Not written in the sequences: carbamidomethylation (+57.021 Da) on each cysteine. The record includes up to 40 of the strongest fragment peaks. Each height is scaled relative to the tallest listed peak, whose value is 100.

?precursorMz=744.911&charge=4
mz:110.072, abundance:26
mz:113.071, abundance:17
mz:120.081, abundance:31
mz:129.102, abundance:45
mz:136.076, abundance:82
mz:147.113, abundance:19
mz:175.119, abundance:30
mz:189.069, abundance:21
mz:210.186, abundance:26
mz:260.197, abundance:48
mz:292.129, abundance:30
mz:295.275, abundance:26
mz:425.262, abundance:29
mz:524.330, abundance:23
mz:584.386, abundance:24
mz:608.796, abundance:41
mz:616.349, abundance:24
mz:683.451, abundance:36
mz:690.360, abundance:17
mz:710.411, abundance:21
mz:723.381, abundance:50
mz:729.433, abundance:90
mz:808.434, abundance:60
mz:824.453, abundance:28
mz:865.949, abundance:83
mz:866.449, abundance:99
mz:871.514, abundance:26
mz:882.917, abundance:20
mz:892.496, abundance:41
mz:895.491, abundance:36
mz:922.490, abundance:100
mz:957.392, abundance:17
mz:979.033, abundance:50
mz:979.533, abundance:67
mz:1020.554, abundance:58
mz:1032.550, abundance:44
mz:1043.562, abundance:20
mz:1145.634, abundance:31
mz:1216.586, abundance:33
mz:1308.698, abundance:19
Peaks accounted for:
175.119,y1
425.262,y3
524.330,y4
710.411,y5
824.453,y6
895.491,y7
1032.550,y8
1145.634,y9
1308.698,y10
723.381,y11^2
808.434,y13^2
865.949,y14^2
922.490,y15^2
979.033,y16^2
189.069,b2
616.349,b6
729.433,b7
892.496,b8
1020.554,b9
292.129,internal YQ
110.072,immonium H
136.076,immonium Y
866.449,y14^2 M+1
979.533,y16^2 M+1
Best candidate: GMVKSLLYQILDGIHYLHANWVLHR (confident, 99%)
Modifications: none
Chemical formula: C139H214N38O33S
Calculated mass: 2975.5956 Da
Intensity explained: 72%
Backbone bonds with an ion: 18 of 24
Source protein: Cyclin-dependent kinase 8 (CDK8, P49336)
Protein positions: 126-150
Residues the ladder does not order: G1-M2, V3-L6, G13-I14, L23-H24

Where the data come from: The sample originates from Homo sapiens. The sample was digested using trypsin. Ion dissociation was performed by HCD.